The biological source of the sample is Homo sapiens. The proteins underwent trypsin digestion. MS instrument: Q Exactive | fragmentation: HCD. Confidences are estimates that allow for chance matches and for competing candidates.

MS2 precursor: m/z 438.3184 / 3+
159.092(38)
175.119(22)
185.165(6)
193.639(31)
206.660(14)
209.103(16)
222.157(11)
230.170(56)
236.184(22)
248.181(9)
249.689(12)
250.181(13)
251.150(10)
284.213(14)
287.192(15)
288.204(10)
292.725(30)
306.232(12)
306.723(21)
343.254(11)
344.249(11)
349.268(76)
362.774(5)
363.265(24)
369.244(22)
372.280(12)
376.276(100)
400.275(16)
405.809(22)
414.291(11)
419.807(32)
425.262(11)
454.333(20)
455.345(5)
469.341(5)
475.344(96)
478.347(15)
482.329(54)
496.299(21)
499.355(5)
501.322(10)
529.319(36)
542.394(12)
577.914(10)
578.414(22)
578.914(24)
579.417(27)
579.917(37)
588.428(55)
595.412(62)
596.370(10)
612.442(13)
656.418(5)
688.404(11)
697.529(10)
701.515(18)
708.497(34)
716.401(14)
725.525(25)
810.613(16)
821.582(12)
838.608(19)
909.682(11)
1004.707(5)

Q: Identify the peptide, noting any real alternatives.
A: {"(+229.16)-RIILLVK(+229.16)": "99%"}

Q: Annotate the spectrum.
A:
- y1, 376.276
- y2, 475.344
- b3-NH3, 595.412
- cleaved tag, 230.170
- y3, 588.428
- b2-NH3, 482.329
- b4-NH3, 708.497
- b5++, 419.807
- b1++, 193.639
- b4, 725.525
- b4++, 363.265
- b3++, 306.723
- b5, 838.608
- y4, 701.515
- a5, 810.613
- b3, 612.442
- b2++, 250.181
- b5-NH3, 821.582
- a4, 697.529
- b6++, 469.341
- b2, 499.355